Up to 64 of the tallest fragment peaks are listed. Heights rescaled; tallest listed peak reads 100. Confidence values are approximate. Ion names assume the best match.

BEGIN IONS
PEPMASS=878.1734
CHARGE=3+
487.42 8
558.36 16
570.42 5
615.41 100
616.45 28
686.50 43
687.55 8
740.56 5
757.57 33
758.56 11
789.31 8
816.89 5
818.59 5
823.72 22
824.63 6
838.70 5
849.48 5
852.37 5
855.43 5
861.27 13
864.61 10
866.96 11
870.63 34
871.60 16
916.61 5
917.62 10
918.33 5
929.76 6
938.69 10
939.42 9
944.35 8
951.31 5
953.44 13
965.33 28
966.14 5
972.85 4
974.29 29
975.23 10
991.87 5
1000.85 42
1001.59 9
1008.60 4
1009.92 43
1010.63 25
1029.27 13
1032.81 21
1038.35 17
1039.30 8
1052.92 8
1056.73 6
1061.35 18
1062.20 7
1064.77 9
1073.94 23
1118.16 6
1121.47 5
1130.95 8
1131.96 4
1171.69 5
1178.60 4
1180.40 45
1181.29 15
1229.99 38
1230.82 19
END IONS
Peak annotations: 487.42: y(4); 558.36: y(5); 615.41: y(6); 616.45: y(6) 13C; 686.50: y(7); 687.55: y(7) 13C; 740.56: y(8)-NH3; 757.57: y(8); 758.56: y(8) 13C; 823.72: b(17)-H2O^2; 838.70: b(9); 870.63: y(9); 871.60: y(9) 13C; 938.69: b(19)^2; 965.33: b(20)-H2O^2; 974.29: b(20)^2; 1000.85: b(21)-H2O^2; 1009.92: b(21)^2; 1029.27: b(22)-H2O^2; 1032.81: y(21)^2; 1038.35: b(22)^2; 1056.73: y(11); 1061.35: y(22)^2; 1073.94: b(23)^2; 1130.95: b(24)^2; 1178.60: b(12); 1180.40: b(25)^2; 1229.99: b(26)^2
Putative peptide: ILATLGPATDKPGVLESVLAAGANVVR
P(correct): 0.99
Other contenders: n/a
Modified residues: none; Elemental formula: C117H202N32O36; Precursor mass error: +0.9 ppm; Share of listed intensity explained: 70%; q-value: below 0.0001; Measured neutral mass: 2631.498 Da; Residues the ladder does not order: I1-L5, P7-T9, D10-P12, G13-E16, S17-V18

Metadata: The study's record names Bathymodiolus thermophilus and Bathymodiolus azoricus. Sample details: material: gill tissue. Proteolytic enzyme: trypsin. MS2 resolution: low (0.5 m/z tolerance).